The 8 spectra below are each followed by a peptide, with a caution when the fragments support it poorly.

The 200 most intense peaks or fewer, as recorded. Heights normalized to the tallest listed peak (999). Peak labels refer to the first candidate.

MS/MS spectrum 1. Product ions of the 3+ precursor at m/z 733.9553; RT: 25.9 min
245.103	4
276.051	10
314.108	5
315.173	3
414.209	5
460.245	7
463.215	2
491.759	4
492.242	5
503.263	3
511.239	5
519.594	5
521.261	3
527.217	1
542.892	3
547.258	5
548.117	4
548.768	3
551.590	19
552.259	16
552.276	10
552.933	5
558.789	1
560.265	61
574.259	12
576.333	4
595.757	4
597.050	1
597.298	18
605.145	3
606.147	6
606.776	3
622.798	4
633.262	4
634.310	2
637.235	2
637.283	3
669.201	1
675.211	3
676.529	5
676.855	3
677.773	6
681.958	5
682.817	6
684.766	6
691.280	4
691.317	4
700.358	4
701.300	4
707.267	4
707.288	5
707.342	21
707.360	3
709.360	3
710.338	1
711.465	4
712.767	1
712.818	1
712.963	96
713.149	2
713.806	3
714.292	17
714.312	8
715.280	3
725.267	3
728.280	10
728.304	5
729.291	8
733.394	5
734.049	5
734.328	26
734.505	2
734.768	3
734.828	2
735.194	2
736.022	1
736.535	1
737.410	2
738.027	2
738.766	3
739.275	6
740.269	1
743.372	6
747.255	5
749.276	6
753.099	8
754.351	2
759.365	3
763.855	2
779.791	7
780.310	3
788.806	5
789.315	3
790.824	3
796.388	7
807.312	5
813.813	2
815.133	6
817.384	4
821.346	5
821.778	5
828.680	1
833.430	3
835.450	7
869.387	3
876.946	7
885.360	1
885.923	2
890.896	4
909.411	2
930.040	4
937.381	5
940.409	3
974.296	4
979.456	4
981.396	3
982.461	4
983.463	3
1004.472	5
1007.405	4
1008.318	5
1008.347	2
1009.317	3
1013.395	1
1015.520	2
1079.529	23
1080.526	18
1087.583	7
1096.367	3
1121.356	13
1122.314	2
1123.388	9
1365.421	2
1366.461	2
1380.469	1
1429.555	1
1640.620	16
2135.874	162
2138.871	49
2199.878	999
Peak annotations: 463.215 is y3 +C[Carbamidomethyl]QR; 560.265 is y4 +P; 707.342 is y5 +F; 835.450 is y6 +K; 982.461 is y7 +M[Oxidation]; 1079.529 is y8 +P; 597.298 is y9(2+) +N; 548.117 is b4; 605.145 is b5 +G; 1121.356 is b9; 1640.620 is b13; 1013.395 is b16(2+) +PC[Carbamidomethyl]Q; 940.409 is y15-NH3(2+); 1429.555 is b12-CH4SO; 738.766 is b12-NH3(2+); 276.051 is a2; 728.280 is precursor-NH3(3+); 2199.878 is precursor; 983.463 is y7 13C; 1080.526 is y8 13C
Matches:
1) C[Pyro-carbamidomethyl]C[Carbamidomethyl]EDGMRDNPM[Oxidation]KFPC[Carbamidomethyl]QR (confidence 0.35)
Observed mass: 2198.844 Da

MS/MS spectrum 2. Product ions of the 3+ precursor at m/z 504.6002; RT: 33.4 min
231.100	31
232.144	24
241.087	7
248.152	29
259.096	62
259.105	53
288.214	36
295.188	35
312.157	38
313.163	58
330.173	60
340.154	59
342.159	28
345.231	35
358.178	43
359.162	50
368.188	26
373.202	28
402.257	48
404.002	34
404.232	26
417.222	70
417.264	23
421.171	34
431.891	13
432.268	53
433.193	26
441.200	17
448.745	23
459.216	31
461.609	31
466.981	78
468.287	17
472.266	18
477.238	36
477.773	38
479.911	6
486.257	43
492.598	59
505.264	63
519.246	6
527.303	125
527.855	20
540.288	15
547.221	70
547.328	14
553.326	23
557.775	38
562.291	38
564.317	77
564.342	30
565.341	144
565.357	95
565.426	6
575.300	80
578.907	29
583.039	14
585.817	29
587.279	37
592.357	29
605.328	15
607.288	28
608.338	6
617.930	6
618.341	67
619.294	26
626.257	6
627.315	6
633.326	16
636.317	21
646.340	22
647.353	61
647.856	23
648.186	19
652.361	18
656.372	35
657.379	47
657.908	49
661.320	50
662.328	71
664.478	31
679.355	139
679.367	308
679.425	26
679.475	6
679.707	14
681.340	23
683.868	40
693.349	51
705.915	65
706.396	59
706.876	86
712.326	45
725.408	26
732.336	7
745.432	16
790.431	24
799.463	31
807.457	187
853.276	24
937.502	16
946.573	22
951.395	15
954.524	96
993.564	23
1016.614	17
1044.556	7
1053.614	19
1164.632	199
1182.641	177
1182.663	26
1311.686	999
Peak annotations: 232.144 is y2 +GR; 417.264 is y3 +K[Carbamidomethyl]; 564.342 is y4 +F; 679.355 is y5 +D; 807.457 is y6 +K; 404.232 is y6(2+); 954.524 is y7 +F; 477.773 is y7(2+); 1053.614 is y8 +V; 527.303 is y8(2+); 1182.641 is y9 +E; 1311.686 is y10 +E; 330.173 is b3 +TVE; 459.216 is b4 +E; 417.222 is b7(2+) +VFK; 662.328 is y5-NH3; 790.431 is y6-NH3; 937.502 is y7-NH3; 1164.632 is y9-H2O; 647.353 is y10-H2O(2+); 312.157 is b3-H2O; 441.200 is b4-H2O; 231.100 is int EE-CO; 241.087 is int EE-H2O; 259.096 is int EE; 647.856 is y10-H2O(2+) 13C
Matches:
1) TVEEVFKDFK[Carbamidomethyl]GR (confidence 0.70)
Observed mass: 1510.779 Da

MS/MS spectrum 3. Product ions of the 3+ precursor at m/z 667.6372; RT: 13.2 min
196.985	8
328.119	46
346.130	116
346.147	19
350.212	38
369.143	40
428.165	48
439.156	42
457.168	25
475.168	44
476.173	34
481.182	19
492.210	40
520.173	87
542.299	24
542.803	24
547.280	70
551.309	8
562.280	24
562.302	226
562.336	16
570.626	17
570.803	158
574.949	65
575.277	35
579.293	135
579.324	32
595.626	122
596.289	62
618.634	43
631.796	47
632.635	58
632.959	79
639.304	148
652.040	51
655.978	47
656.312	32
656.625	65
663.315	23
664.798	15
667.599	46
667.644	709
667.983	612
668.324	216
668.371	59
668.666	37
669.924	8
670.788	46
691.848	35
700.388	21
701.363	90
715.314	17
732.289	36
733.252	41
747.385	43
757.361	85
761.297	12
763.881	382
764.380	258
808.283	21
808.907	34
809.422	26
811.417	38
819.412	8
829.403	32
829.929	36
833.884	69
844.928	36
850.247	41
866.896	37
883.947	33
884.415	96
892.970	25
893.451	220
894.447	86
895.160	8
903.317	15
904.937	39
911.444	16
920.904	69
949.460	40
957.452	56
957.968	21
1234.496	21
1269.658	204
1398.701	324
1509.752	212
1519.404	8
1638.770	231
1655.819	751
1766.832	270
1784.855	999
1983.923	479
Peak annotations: 579.293 is y5; 542.299 is y8(2+) +YRK[Carbamidomethyl]; 570.803 is y9(2+) +G; 1269.658 is y10 +E; 1398.701 is y11 +E; 763.881 is y12(2+) +Q; 1655.819 is y13 +E; 1784.855 is y14 +E; 957.452 is y15(2+) +E; 346.130 is b3 +SEE; 475.168 is b4 +E; 732.289 is b6 +QE; 562.280 is y5-NH3; 747.385 is y6-NH3; 562.302 is y9-NH3(2+); 1509.752 is y12-NH3; 1638.770 is y13-NH3; 819.412 is y13-H2O(2+); 1766.832 is y14-H2O; 884.415 is y14-NH3(2+); 328.119 is b3-H2O; 457.168 is b4-H2O; 667.644 is precursor(3+); 542.803 is y8(2+) 13C; 667.983 is precursor(3+) 13C; 764.380 is y12(2+) 13C
Matches:
1) SEEEQEEGYRK[Carbamidomethyl]PSYGR (confidence 0.70)
Observed mass: 1999.890 Da

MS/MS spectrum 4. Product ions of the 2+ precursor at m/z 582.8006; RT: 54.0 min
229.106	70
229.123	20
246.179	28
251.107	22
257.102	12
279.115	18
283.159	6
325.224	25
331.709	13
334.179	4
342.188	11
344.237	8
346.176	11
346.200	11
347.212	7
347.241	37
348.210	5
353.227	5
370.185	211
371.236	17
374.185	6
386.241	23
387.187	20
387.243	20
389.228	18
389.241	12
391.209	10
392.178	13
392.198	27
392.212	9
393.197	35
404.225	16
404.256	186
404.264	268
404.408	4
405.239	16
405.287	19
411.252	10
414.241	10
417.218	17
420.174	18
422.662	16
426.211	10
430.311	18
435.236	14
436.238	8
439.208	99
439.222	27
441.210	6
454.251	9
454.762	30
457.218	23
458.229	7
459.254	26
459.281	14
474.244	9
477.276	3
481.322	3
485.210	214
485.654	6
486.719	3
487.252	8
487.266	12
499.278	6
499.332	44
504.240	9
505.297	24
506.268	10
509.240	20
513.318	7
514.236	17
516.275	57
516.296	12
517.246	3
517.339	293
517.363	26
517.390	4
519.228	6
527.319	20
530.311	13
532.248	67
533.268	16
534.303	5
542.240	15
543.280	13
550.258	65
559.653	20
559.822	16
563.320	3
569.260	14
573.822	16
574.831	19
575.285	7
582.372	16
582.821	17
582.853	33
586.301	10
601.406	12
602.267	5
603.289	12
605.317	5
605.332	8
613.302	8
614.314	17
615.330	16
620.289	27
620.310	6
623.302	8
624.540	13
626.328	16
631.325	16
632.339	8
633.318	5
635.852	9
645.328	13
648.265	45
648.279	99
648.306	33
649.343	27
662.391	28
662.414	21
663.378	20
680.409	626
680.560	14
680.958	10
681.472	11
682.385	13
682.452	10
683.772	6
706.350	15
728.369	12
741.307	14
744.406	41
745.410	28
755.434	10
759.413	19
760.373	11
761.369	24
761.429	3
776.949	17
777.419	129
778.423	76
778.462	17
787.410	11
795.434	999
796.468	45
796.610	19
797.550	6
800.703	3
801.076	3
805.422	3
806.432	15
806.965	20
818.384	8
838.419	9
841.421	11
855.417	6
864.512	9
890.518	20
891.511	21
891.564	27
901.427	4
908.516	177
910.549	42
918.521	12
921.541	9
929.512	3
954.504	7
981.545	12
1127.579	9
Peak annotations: 246.179 is y2 +VK; 404.256 is y4 +GT; 517.339 is y5 +L; 680.409 is y6 +Y; 795.434 is y7 +D; 908.516 is y8 +L; 454.762 is y8(2+); 257.102 is b2 +C[Pyro-carbamidomethyl]I; 370.185 is b3 +L; 485.210 is b4 +D; 648.265 is b5 +Y; 761.369 is b6 +L; 818.384 is b7 +G; 386.241 is y4-H2O; 499.332 is y5-H2O; 662.391 is y6-H2O; 663.378 is y6-NH3; 777.419 is y7-H2O; 890.518 is y8-H2O; 901.427 is b8-H2O; 229.106 is a2; 342.188 is a3; 457.218 is a4; 334.179 is int YLG; 778.423 is y7-H2O 13C
Matches:
1) C[Pyro-carbamidomethyl]ILDYLGTVK (confidence 0.75)
Observed mass: 1163.587 Da

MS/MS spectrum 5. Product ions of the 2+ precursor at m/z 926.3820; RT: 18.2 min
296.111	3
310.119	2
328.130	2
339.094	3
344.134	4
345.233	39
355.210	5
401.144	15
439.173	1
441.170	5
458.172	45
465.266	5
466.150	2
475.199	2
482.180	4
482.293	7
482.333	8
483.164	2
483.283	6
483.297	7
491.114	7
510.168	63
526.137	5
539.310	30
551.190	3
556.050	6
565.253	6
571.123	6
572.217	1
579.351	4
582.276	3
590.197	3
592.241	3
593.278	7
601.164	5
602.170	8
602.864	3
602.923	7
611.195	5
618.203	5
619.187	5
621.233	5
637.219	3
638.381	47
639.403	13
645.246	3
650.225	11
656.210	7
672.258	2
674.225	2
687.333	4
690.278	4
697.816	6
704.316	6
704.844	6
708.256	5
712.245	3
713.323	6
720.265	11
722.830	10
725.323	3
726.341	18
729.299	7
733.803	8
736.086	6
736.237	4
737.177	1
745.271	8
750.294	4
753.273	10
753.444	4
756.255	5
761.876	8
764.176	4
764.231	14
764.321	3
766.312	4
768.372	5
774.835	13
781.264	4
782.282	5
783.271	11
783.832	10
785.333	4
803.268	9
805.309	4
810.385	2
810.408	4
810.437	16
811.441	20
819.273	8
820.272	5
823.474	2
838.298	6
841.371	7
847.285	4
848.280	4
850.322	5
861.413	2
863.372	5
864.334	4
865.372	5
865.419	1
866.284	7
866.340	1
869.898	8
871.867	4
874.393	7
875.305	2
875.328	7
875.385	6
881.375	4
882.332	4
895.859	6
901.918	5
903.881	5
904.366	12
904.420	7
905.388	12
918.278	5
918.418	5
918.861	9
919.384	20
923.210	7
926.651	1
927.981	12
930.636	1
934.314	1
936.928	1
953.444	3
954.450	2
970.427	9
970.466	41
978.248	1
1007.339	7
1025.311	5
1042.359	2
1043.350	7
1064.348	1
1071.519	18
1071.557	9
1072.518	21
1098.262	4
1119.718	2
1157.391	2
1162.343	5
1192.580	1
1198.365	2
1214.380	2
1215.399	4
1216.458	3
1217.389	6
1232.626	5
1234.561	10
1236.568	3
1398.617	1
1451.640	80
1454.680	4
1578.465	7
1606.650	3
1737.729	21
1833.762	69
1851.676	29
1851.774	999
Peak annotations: 345.233 is y3 +VAR; 482.293 is y4 +H; 539.310 is y5 +G; 638.381 is y6 +V; 810.437 is y8 +GD; 970.466 is y9 +C[Carbamidomethyl]; 1071.519 is y10 +T; 1234.561 is y11 +Y; 697.816 is y12(2+) +C[Carbamidomethyl]; 1451.640 is y13 +G; 783.832 is y14(2+) +D; 1737.729 is y16 +GN; 401.144 is b4; 458.172 is b5 +G; 618.203 is b6 +C[Carbamidomethyl]; 781.264 is b7 +Y; 882.332 is b8 +T; 1042.359 is b9 +C[Carbamidomethyl]; 1214.380 is b11 +GD; 1606.650 is b15; 465.266 is y4-NH3; 953.444 is y9-NH3; 774.835 is y14-H2O(2+); 601.164 is b6-NH3; 764.231 is b7-NH3; 1025.311 is b9-NH3; 745.271 is b14-H2O(2+); 753.273 is a7; 1851.774 is precursor; 954.450 is y9-NH3 13C; 1072.518 is y10 13C
Matches:
1) [Carbamidomethyl]-GGNDGC[Carbamidomethyl]YTC[Carbamidomethyl]GDVGHVAR (confidence 0.60)
2) GGND[Carbamidomethyl]GC[Carbamidomethyl]YTC[Carbamidomethyl]GDVGHVAR (confidence 0.10)
Too few site-determining ions to place the modification firmly.
Observed mass: 1850.749 Da

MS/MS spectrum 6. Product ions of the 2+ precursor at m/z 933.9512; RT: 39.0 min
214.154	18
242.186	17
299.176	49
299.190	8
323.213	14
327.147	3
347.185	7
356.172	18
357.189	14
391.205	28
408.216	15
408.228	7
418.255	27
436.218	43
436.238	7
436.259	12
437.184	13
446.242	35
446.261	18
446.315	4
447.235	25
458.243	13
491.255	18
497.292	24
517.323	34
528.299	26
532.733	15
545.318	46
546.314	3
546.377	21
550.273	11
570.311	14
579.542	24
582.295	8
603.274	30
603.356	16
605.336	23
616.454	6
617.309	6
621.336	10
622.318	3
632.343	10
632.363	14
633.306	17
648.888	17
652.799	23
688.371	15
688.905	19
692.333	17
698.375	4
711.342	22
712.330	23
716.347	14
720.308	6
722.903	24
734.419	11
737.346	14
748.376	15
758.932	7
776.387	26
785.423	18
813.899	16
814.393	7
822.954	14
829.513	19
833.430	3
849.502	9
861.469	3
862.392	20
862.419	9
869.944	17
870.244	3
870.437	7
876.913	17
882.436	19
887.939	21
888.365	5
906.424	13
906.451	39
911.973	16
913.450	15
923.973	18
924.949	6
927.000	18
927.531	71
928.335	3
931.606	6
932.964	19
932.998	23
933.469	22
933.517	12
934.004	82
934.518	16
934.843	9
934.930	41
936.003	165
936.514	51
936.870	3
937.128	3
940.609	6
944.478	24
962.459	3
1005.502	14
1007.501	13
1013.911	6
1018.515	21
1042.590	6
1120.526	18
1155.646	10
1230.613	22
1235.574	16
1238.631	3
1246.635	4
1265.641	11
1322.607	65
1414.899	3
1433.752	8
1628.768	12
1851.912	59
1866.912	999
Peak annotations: 550.273 is y4; 906.424 is y8; 1005.502 is y9 +V; 1120.526 is y10 +D; 1235.574 is y11 +D; 1322.607 is y12 +S; 711.342 is y13(2+) +V; 869.944 is y16(2+) +IGF; 299.176 is b3 +[Carbamidomethyl]-AIG; 446.242 is b4 +F; 545.318 is b5 +V; 632.343 is b6 +S; 862.392 is b8 +DD; 1018.515 is b10 +VG; 1246.635 is b12 +LD; 652.799 is y12-H2O(2+); 214.154 is a2; 517.323 is a5; 924.949 is precursor-H2O(2+); 1866.912 is precursor
Matches:
1) [Carbamidomethyl]-AIGFVSDDVGLDADKC[Carbamidomethyl]K (confidence 0.40)
Observed mass: 1865.888 Da

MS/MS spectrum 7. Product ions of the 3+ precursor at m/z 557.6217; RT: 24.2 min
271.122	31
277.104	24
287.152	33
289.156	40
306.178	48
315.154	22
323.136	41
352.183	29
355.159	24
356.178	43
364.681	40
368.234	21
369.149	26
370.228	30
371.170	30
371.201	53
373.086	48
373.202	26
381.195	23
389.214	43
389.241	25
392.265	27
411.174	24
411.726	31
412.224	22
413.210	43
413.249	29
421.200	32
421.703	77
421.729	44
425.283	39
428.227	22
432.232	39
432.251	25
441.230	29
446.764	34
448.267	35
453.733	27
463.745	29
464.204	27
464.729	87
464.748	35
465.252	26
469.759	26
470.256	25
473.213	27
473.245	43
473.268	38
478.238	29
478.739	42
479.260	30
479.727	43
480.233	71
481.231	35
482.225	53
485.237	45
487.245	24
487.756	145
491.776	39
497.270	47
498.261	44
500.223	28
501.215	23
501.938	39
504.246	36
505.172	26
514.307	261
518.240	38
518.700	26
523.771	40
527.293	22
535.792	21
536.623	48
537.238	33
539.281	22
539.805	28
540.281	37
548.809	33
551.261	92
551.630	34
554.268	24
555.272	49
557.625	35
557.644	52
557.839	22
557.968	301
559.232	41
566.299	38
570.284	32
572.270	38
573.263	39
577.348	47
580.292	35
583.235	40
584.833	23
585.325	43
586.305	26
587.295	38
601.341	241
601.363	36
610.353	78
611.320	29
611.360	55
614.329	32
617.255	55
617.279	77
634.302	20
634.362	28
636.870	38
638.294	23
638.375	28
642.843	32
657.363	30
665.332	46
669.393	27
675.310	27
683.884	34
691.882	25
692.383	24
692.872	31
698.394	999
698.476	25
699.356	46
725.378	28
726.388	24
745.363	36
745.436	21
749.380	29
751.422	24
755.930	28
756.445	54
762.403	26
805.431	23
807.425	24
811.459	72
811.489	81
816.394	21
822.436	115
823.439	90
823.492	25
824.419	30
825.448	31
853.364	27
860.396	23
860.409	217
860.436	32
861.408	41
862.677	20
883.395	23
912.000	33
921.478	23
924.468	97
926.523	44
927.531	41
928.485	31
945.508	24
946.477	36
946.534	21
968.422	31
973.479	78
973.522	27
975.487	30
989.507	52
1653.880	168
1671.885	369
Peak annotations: 514.307 is y4; 601.341 is y5 +S; 698.394 is y6 +P; 811.459 is y7 +L; 926.523 is y8 +D; 463.745 is y8(2+); 585.325 is y10(2+) +N[Deamidated]K; 691.882 is y12(2+) +VN; 755.930 is y13(2+) +K; 617.279 is b5; 745.363 is b6 +K; 860.409 is b7 +D; 973.479 is b8 +L; 487.245 is b8(2+); 497.270 is y4-NH3; 271.122 is b2-H2O; 371.170 is b3-NH3; 364.681 is b6-NH3(2+); 421.703 is b7-H2O(2+); 478.238 is b8-H2O(2+); 478.739 is b8-NH3(2+); 570.284 is b10-H2O(2+); 551.630 is precursor-H2O(3+); 413.210 is int DLPS; 692.383 is y12(2+) 13C; 861.408 is b7 13C; 927.531 is y8 13C
Matches:
1) C[Carbamidomethyl]KVNN[Deamidated]KDLPSPIER (confidence 0.55)
2) C[Carbamidomethyl]KVN[Deamidated]NKDLPSPIER (confidence 0.10)
Too few site-determining ions to place the modification firmly.
Observed mass: 1669.843 Da

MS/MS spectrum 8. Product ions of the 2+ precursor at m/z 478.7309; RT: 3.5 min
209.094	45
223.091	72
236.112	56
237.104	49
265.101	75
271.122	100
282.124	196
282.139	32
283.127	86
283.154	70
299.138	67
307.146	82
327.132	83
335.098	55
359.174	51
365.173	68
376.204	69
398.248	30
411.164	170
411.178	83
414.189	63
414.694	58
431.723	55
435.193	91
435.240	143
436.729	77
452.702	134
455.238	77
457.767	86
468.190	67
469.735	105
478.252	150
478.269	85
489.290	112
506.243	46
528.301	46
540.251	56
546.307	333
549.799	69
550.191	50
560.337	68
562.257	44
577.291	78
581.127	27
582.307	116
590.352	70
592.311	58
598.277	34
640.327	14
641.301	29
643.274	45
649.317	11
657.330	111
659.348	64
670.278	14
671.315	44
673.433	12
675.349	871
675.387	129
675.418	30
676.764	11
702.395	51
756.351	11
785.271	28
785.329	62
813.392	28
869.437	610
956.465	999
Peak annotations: 376.204 is y3 +NSR; 489.290 is y4 +I; 546.307 is y5 +G; 675.349 is y6 +E; 869.437 is y7 +H[Carbamidomethyl]; 282.124 is b2 +SH[Carbamidomethyl]; 411.164 is b3 +E; 468.190 is b4 +G; 359.174 is y3-NH3; 528.301 is y5-H2O; 282.139 is b5-H2O(2+); 469.735 is precursor-H2O(2+); 956.465 is precursor; 283.127 is b2 13C
Matches:
1) SH[Carbamidomethyl]EGINSR (confidence 0.70)
2) [Carbamidomethyl]-SHEGINSR (confidence 0.20)
Too few site-determining ions to place the modification firmly.
Observed mass: 955.447 Da

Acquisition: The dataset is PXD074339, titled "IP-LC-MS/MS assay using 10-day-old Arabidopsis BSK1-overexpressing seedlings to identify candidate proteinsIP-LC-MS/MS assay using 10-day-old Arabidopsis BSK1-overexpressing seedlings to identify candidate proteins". The sample is from Arabidopsis thaliana. Sample conditions: material: seedlings; time: 10 days; extract: anti-GFP immunoprecipitation. The peptides come from proteins digested with trypsin. Fragment spectra were generated by CID and measured on timsTOF Pro.